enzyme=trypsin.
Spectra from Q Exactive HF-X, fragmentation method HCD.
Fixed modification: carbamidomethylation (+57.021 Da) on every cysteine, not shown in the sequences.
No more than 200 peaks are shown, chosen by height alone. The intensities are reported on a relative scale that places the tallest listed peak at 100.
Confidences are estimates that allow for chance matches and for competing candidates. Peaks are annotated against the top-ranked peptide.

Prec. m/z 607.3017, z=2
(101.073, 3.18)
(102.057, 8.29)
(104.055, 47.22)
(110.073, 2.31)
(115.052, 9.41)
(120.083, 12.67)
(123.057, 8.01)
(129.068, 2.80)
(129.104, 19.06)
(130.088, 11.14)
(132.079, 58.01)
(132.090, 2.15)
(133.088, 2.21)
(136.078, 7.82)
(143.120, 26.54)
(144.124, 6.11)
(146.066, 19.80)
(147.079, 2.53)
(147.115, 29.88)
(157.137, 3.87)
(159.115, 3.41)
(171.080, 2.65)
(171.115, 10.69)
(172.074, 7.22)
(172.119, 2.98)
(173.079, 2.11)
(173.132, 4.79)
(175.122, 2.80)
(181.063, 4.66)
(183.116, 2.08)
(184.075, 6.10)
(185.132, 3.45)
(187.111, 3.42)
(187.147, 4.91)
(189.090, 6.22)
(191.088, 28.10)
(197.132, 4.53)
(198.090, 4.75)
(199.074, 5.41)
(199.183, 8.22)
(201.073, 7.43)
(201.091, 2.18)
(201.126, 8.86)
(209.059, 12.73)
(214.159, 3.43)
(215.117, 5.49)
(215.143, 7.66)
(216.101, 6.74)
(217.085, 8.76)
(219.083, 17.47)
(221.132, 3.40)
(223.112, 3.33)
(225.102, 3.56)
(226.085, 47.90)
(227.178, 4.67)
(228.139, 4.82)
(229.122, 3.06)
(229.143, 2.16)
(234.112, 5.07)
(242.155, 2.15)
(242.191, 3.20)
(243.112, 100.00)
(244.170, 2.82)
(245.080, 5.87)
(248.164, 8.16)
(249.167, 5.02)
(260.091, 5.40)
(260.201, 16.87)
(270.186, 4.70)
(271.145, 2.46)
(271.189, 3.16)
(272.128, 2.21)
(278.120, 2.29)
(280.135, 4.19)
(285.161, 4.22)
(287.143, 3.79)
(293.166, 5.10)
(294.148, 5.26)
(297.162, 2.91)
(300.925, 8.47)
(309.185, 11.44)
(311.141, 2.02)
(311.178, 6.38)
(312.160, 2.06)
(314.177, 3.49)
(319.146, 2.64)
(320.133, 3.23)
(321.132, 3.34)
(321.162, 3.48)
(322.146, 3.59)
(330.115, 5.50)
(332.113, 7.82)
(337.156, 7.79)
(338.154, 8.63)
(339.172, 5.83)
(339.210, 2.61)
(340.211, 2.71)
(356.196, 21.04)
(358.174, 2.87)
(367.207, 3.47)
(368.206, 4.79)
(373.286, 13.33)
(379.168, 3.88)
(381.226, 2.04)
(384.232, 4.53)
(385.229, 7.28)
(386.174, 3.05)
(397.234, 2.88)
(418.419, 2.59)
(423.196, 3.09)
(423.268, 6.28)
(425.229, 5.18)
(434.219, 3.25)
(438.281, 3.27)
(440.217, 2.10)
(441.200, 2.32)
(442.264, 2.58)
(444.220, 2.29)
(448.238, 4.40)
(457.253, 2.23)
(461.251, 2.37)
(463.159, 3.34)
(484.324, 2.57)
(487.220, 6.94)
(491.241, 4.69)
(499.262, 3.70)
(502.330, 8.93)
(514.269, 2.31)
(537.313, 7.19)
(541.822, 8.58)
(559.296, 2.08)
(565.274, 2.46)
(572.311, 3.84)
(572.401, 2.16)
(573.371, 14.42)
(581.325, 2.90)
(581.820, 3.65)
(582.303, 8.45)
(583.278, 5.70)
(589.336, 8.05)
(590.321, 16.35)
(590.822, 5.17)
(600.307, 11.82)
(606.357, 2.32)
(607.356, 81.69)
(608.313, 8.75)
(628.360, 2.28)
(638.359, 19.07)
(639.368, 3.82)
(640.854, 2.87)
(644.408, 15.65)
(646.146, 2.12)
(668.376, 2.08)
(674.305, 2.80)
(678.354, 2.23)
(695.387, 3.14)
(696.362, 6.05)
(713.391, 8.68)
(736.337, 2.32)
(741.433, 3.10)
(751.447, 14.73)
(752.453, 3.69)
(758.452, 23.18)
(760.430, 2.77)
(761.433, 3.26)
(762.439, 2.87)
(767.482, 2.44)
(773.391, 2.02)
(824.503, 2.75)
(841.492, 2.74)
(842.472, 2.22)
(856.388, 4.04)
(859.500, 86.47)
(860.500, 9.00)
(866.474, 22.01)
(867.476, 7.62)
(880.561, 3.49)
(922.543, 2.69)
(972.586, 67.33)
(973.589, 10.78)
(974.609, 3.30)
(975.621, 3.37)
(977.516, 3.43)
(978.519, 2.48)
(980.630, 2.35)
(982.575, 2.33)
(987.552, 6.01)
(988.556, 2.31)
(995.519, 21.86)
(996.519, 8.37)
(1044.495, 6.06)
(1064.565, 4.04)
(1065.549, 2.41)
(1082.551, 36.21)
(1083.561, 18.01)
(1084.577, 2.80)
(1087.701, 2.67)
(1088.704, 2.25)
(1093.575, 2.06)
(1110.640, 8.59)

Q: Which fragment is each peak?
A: y1 +K 147.115; y2 +L 260.201; y3 +Y 423.268; y4 +N 537.313; y5 +T 638.359; y6 +L 751.447; y7 +D 866.474; y8 +E 995.519; y9 +S 1082.551; b2 +MS 219.083; b4 +ED 463.159; y1-H2O 129.104; y1-NH3 130.088; y2-H2O 242.191; y7-NH3²⁺ 425.229; y8-H2O 977.516; b2-H2O 201.073; b3-H2O 330.115; a2 191.088; a3 320.133; int(SED) 332.113; int(TNY) 379.168; imm E 102.057; imm M 104.055; imm Y 136.078; y5 M+1 639.368; y6 M+1 752.453; y7 M+1 867.476; y8-H2O M+1 978.519; y8 M+1 996.519; y9 M+1 1083.561

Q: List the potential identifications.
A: MSEDLTNYLK
Reliability: 0.99
Likely interfering peptide: NQITNAAELLK [z=2] - b2 243.112; b3 356.196; y3 373.286; y4 502.330; y5 573.371; y6 644.408; y7 758.452; y8 859.500; y9 972.586